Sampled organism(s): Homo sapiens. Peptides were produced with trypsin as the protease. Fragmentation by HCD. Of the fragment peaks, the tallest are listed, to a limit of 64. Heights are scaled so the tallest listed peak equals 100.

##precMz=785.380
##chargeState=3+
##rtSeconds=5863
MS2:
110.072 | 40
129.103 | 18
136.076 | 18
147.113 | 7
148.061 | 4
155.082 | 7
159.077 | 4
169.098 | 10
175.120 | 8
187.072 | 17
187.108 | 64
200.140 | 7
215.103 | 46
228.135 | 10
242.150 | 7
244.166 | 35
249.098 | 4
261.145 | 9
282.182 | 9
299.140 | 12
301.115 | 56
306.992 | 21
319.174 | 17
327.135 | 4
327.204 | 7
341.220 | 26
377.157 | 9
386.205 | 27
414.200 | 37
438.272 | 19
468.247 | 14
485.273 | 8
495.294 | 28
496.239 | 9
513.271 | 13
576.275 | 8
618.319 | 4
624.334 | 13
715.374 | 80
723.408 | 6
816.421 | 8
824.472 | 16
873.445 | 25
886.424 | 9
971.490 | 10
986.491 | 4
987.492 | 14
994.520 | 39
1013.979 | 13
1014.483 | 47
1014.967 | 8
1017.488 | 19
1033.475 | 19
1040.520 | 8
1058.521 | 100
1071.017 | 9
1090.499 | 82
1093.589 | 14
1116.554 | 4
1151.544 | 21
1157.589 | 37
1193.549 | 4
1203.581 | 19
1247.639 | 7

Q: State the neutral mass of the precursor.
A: 2353.118 Da [(m/z − 1.00728) × 3].

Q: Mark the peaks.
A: immonium H at 110.072 | y1 at 175.120 | a2 at 187.108 | b2 at 215.103 | y3 at 319.174 | b10++ at 576.275 | y6 at 618.319 | y7 at 715.374 | y8 at 816.421 | y9 at 873.445 | b8 at 886.424 | a9 at 986.491 | y19++ at 1013.979 | b9 at 1014.483 | y10 at 1033.475 | y11 at 1090.499 | b10 at 1151.544 | y12 at 1203.581

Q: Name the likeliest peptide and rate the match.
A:
1. DVLGSEREQHLGC[Carbamidomethyl]GTPGLEGSR: 99%

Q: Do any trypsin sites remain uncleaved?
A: 1, located after R7.